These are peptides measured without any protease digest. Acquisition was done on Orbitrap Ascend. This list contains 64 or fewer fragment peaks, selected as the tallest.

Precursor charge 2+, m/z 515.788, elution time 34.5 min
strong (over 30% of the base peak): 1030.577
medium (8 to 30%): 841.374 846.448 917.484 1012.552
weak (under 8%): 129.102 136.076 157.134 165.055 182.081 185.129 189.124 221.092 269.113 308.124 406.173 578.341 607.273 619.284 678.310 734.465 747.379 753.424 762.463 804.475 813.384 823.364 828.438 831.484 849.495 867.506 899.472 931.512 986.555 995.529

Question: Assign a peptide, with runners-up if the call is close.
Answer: IAVKVNHSY, probability 0.99

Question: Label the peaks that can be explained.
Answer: 136.076 (Imm-Y); 157.134 (a2+); 182.081 (y1+); 185.129 (b2+); 269.113 (y2+); 406.173 (y3+); 619.284 (y5+); 734.465 (a7+); 747.379 (y6+); 762.463 (b7+); 828.438 (y7-H2O+); 831.484 (b8-H2O+); 846.448 (y7+); 849.495 (b8+); 899.472 (y8-H2O+); 917.484 (y8+)

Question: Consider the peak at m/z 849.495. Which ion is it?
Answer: The signal at m/z 849.495 corresponds to b8+, namely the first 8 residues (IAVKVNHS), charge 1+.

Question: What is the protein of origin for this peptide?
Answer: E3 SUMO-protein ligase PIAS4 (PIAS4, Q8N2W9), residues 212 to 220.